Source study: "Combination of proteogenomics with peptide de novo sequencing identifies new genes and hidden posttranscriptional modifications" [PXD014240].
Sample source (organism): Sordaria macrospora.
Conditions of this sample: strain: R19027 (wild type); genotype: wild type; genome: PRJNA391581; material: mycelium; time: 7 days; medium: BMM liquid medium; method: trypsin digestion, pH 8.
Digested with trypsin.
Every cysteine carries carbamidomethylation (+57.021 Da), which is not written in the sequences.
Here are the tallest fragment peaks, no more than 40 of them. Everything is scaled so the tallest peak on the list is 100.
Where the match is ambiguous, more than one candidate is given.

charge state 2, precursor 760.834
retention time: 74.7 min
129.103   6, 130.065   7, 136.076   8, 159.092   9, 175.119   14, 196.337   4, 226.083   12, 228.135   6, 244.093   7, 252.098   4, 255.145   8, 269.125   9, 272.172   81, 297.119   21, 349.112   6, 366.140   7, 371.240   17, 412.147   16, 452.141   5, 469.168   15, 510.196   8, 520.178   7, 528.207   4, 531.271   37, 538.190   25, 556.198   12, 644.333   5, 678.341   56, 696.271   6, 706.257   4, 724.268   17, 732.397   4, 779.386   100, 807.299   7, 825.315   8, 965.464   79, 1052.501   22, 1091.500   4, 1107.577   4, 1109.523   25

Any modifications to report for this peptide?
Yes, the peptide bears cyclisation to pyroglutamate on the N-terminus.

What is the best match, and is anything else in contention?
(pyro)-QNADGSWTFCVPR
Confidence: very high, 99%

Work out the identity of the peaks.
159.09 -> immonium W | 175.12 -> y1 | 226.08 -> b2 | 244.09 -> internal-ADG | 255.15 -> y2-NH3 | 269.13 -> a3 | 272.17 -> y2 | 297.12 -> b3 | 371.24 -> y3 | 412.15 -> b4 | 452.14 -> b5-NH3 | 469.17 -> b5 | 528.21 -> a6 | 531.27 -> y4 | 538.19 -> b6-H2O | 556.20 -> b6 | 678.34 -> y5 | 724.27 -> b7-H2O | 779.39 -> y6 | 825.32 -> b8-H2O | 965.46 -> y7 | 1052.50 -> y8 | 1091.50 -> y9-H2O | 1109.52 -> y9

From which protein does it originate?
FAD dependent oxidoreductase domain-containing protein (SMACR_02862, A0A8S8ZS38), residues 261 to 273.